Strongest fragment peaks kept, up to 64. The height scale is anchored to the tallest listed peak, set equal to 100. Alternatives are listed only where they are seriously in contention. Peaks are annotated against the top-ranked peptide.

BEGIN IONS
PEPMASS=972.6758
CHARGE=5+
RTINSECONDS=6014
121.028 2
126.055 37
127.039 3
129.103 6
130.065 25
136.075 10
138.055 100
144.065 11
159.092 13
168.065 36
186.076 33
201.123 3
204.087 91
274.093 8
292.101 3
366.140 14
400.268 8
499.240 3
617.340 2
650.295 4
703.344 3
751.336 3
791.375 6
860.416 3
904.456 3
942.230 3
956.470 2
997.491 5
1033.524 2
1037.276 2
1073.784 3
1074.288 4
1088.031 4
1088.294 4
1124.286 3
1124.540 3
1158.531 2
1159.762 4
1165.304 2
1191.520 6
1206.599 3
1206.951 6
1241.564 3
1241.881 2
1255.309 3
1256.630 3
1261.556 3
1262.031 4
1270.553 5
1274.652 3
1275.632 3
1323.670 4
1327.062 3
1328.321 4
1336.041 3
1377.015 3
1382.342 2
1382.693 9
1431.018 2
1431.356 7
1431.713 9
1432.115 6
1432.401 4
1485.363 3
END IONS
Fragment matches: no assignments
Hits: unknown
Precursor neutral mass: 4858.343 Da

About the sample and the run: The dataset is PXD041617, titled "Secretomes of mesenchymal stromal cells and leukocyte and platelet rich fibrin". Biological source: Homo sapiens. Sample details: material: L-PRF conditioned medium; extract: conditioned medium, 3 kDa ultrafiltration. Protease: trypsin. The spectra come from LTQ Orbitrap Elite, and fragmentation was by HCD.